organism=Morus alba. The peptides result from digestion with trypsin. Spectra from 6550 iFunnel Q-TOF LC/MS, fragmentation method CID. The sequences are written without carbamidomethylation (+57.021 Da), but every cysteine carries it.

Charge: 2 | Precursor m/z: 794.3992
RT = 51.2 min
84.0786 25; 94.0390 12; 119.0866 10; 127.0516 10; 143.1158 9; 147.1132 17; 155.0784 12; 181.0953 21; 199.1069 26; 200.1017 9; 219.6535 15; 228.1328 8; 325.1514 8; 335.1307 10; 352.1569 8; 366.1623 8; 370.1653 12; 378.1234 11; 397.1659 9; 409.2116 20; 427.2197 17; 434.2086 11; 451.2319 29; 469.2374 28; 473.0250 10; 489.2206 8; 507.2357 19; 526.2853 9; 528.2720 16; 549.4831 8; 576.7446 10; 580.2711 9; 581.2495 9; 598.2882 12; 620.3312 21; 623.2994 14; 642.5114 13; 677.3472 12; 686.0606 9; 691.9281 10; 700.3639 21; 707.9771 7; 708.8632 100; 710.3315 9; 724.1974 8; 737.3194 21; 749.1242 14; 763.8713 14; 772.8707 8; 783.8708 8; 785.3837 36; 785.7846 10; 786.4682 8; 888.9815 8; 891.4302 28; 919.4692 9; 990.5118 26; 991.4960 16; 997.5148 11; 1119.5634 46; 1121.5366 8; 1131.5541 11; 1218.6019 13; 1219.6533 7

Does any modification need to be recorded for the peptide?
Yes - deamidation on N13.

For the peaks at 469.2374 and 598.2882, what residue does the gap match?
The distance between the peaks is 129.0508, which fits the residue mass of glutamate (E), 129.0426.

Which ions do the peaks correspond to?
y1 at 147.1132 | int. PT-H2O at 181.0953 | int. PT at 199.1069 | b4-H2O at 352.1569 | b4 at 370.1653 | int. PTVE at 427.2197 | b5-H2O at 451.2319 | b5 at 469.2374 | y5-H2O at 489.2206 | y5 at 507.2357 | int. PTVEV at 526.2853 | b6-H2O at 580.2711 | b6-NH3 at 581.2495 | b6 at 598.2882 | y6 at 620.3312 | y7 at 677.3472 | y14-NH3 2+ at 700.3639 | y14 2+ at 708.8632 | p-H2O 2+ at 785.3837 | y9 at 891.4302 | y10 at 990.5118 | y11 at 1119.5634 | y12 at 1218.6019

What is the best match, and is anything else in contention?
  GNPTVEVDVGLSN(deam)GTK (very likely, 90%)

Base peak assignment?
The ion y14 2+ accounts for m/z 708.8632: the last 14 residues (PTVEVDVGLSNGTK), charge 2+.

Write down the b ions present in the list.
b4, b5 and b6.